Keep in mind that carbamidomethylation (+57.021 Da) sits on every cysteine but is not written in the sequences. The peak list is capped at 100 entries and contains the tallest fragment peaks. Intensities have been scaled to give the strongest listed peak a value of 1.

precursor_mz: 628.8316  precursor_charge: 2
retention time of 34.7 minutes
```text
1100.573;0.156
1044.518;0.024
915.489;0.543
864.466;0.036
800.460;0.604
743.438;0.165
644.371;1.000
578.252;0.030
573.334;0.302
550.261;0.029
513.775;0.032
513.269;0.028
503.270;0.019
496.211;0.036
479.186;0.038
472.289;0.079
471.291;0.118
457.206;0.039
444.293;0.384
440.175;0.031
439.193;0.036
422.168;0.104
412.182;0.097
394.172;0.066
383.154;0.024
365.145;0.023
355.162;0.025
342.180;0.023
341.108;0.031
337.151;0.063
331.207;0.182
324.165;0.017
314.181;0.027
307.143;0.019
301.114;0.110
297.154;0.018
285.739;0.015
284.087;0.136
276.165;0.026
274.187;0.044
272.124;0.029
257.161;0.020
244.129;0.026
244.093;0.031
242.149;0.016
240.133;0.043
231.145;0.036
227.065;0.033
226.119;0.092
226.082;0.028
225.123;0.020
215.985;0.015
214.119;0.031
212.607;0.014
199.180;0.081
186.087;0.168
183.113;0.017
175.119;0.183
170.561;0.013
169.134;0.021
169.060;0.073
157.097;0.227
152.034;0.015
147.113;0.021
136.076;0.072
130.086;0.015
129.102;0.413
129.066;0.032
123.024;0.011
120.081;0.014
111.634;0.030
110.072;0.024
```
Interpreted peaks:
- 129.102: a(2)
- 157.097: b(2)
- 175.119: y(1)
- 186.087: int(GQ)
- 214.119: b(3)
- 244.093: int(QD)
- 257.161: y(2)-NH3
- 272.124: int(DGV)
- 274.187: y(2)
- 301.114: int(GQD)
- 314.181: y(3)-NH3
- 324.165: b(4)-H2O
- 331.207: y(3)
- 342.180: b(4)
- 439.193: b(5)-H2O
- 440.175: b(5)-NH3
- 444.293: y(4)
- 457.206: b(5)
- 496.211: b(6)-H2O
- 513.269: y(10)-H2O++
- 513.775: y(10)-H2O++ M+1
- 573.334: y(5)
- 644.371: y(6)
- 743.438: y(7)
- 800.460: y(8)
- 915.489: y(9)
- 1100.573: y(11)
Assignment: GVGQDGVAELGVR (confidence 99%)
Mods: none | Elemental formula: C52H89N17O19 | Error: -2.7 ppm | Share of listed intensity explained: 73% | Bonds covered: 11 of 12 | Precursor neutral mass: 1255.649 Da | Order not shown by the fragments: G1-V2

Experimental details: The origin of the sample is Homo sapiens. Dissociation method: HCD.